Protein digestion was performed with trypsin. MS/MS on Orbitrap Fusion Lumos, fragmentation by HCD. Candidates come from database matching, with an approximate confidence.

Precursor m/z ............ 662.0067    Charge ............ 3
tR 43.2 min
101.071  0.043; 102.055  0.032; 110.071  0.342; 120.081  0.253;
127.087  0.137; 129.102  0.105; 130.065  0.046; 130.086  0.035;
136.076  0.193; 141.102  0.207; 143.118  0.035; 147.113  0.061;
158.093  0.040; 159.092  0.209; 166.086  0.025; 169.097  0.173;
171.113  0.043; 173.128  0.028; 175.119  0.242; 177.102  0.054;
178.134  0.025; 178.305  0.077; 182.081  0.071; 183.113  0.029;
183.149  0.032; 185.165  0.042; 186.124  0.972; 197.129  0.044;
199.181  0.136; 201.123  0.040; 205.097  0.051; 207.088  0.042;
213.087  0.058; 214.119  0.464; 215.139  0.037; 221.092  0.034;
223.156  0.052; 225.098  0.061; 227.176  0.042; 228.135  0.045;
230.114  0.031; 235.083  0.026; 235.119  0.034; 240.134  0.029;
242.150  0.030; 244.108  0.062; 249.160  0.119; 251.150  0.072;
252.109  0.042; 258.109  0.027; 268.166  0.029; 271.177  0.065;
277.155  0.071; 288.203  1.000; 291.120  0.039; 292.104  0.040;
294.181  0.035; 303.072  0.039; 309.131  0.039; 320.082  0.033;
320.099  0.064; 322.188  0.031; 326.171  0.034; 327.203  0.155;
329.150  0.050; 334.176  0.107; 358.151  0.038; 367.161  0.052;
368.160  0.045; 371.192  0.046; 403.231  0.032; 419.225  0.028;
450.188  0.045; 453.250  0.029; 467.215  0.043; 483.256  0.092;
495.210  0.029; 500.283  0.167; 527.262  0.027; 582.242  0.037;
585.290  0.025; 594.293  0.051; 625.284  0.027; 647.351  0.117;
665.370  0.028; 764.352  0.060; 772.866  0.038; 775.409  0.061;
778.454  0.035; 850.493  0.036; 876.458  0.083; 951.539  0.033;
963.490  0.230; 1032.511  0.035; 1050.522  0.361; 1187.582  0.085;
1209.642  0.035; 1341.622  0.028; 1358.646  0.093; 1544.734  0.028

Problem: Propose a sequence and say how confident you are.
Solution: NVIIWGNHSSTQFPDLR
Match probability: 99%

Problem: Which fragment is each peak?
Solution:
- 288.203: y2
- 186.124: a2
- 214.119: b2
- 1050.522: y9
- 110.071: imm. H
- 120.081: imm. F
- 175.119: y1
- 963.490: y8
- 159.092: imm. W
- 500.283: y4
- 327.203: b3
- 199.181: internal-II-CO
- 647.351: y5
- 1358.646: y12
- 483.256: y4-NH3
- 1187.582: y10
- 876.458: y7
- 271.177: y2-NH3
- 244.108: internal-WG
- 225.098: internal-HS
- 775.409: y6
- 764.352: y13-NH3²⁺
- 213.087: internal-PD
- 594.293: y10²⁺
- 101.071: imm. Q
- 252.109: internal-NH
- 207.088: internal-HS-H2O
- 227.176: internal-II
- 158.093: y1-NH3
- 309.131: internal-GNH
- 358.151: internal-WGN
- 772.866: y13²⁺
- 1032.511: y9-H2O
- 326.171: internal-PDL
- 403.231: y3
- 230.114: internal-TQ
- 495.210: internal-WGNH
- 1544.734: y13
- 1341.622: y12-NH3
- 585.290: y10-H2O²⁺

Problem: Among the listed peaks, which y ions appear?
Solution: y1, y2, y3, y4, y5, y6, y7, y8, y9, y10, y12 and y13.

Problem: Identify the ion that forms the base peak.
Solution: The peak at m/z 288.203 comes from y2, that is, the last 2 residues (LR), charge 1+.

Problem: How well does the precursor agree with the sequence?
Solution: Error +1.0 ppm vs. calculated m/z 662.0060.